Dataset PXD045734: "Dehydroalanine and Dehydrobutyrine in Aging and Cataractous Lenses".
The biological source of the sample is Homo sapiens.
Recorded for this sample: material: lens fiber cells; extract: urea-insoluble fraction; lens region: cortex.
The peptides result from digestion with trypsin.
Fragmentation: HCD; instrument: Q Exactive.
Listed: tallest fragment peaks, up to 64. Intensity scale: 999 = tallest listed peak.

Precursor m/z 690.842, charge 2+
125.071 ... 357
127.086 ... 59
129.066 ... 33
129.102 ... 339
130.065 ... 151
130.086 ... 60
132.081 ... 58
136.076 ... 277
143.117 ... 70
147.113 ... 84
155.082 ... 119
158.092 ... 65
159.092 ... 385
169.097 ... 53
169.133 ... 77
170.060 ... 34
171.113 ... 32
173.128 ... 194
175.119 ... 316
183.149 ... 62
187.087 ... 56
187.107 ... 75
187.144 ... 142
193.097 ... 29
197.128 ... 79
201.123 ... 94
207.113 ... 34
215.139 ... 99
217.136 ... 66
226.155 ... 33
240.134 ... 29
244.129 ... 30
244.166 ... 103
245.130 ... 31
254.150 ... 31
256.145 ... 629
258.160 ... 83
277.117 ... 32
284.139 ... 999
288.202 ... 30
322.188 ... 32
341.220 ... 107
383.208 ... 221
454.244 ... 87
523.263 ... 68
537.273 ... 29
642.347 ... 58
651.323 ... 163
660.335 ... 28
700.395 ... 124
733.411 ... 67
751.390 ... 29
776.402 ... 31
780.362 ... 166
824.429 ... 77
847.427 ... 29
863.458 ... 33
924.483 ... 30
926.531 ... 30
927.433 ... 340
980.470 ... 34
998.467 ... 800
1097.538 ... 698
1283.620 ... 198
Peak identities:
- y1, 175.119
- y2, 322.188
- y4, 523.263
- y5, 651.323
- y6, 780.362
- y7, 927.433
- y8, 998.467
- y9, 1097.538
- y10, 1283.620
- b2, 284.139
- b3, 383.208
- b4, 454.244
- y1-NH3, 158.092
- a2, 256.145
- internal VA-CO, 143.117
- internal VA, 171.113
- internal FE, 277.117
- Imm-W, 159.092
ID: PWVAFEQSNFR - firm
Molecular formula: C65H89N17O17
Calculated mass: 1379.6622 Da
Bond coverage: 9 of 10
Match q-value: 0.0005
Neutral mass: 1379.669 Da
Specificity: one end was not made by the enzyme
Order not fixed by the main ion series: S8-N9